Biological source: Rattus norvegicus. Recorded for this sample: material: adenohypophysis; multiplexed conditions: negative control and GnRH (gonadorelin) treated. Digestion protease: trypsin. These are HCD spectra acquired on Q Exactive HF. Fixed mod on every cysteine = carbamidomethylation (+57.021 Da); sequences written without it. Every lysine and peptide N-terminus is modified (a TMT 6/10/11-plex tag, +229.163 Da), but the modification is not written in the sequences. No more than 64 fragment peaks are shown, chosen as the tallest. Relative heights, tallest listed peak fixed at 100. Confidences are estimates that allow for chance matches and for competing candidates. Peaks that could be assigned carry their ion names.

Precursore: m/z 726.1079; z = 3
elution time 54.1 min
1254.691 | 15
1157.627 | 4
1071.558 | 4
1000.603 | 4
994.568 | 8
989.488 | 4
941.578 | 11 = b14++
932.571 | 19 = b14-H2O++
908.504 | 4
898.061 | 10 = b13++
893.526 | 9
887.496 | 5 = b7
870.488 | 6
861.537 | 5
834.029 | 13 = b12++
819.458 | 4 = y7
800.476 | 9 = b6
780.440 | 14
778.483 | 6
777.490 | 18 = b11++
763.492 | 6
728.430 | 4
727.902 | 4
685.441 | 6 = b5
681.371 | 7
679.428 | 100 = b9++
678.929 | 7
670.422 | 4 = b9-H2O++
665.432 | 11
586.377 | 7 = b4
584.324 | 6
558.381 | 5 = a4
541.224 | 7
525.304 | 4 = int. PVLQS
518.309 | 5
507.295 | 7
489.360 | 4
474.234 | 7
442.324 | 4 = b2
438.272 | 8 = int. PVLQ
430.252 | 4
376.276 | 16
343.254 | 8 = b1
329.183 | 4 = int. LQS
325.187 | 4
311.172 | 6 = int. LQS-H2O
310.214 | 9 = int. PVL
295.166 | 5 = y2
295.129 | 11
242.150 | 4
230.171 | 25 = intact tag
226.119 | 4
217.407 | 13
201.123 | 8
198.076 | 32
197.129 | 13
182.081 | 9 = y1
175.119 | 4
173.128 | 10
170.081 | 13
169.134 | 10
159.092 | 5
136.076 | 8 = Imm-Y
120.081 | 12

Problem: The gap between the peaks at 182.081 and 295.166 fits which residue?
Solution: The difference is 113.085, which corresponds to leucine or isoleucine (L/I), residue mass 113.084.

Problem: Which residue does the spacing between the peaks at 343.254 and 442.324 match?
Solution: Gap of 99.070 observed, consistent with residue mass 99.068 for valine (V).

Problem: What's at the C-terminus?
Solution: Residue: tyrosine (Y).

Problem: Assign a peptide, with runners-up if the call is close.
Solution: LVGSVDSLKPVLQSLY
Est. probability: 0.99